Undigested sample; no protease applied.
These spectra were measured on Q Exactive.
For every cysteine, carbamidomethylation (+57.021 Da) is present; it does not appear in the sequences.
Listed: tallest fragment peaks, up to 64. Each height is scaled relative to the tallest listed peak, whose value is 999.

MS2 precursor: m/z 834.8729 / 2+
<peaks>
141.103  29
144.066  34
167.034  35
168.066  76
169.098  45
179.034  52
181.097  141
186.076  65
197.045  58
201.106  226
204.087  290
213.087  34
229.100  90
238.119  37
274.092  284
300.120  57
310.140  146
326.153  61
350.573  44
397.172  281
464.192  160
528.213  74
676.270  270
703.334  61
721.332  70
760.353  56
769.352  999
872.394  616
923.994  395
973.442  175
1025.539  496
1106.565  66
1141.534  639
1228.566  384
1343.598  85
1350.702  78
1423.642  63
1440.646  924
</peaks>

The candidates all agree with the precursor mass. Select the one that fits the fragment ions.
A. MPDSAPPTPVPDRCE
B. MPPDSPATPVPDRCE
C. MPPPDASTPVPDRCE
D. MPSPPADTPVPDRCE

Final answer: B, MPPDSPATPVPDRCE. Ion types: b and y; matched: 7 for A, 12 for B, 9 for C and 7 for D.

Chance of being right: 99%
Fragment assignments:
int PA-CO 141.10
int PA 169.10
a2+ 201.11
int PD 213.09
b2+ 229.10
int PDS 300.12
int PPD 310.14
b3+ 326.15
int PPDS 397.17
y3+ 464.19
b5+ 528.21
y5+ 676.27
y14-H2O++ 760.35
y14++ 769.35
y7+ 872.39
y8+ 973.44
y10+ 1141.53
y11+ 1228.57
y12+ 1343.60
y13+ 1440.65